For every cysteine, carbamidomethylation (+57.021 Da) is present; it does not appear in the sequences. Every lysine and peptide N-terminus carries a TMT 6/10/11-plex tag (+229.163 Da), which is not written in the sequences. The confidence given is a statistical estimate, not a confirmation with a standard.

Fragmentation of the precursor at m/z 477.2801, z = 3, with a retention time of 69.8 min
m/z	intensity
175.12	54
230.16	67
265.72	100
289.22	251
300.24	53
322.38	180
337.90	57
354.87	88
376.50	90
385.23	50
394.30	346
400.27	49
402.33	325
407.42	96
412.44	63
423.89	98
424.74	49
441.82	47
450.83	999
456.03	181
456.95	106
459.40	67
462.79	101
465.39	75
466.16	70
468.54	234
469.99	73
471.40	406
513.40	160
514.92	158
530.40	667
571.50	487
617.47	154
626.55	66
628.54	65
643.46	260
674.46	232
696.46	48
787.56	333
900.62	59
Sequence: NSSVGLIQLNR (prob. 0.99)
Modifications: only the fixed ones | Molecular formula: C58[13C]4H109N18[15N]O19 | Explained intensity: 77% | Bonds covered: 7 of 10 | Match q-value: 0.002 | Neutral mass: 1428.818 Da | Order not shown by the fragments: N1-V4
Peak assignments:
y1 175.12
y4++ 265.72
y2 289.22
y5++ 322.38
b5++ 337.90
b6++ 394.30
y3 402.33
y7++ 407.42
b7-H2O++ 441.82
b7++ 450.83
prec-H2O+++ 471.40
y4-NH3 513.40
b8++ 514.92
y4 530.40
b9++ 571.50
b4 617.47
b10++ 628.54
y5 643.46
b5 674.46
b6 787.56
b7 900.62

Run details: The sample originates from Mus musculus. Sample details: strain: Diversity Outbred; material: heart; mixed in run: 10 mice of ages 6, 12 and 18 months, both sexes. The proteins were cleaved with trypsin. Tandem mass spectra were obtained on Orbitrap Fusion by means of CID fragmentation. Fragment masses are of low resolution, good to about 0.5 m/z.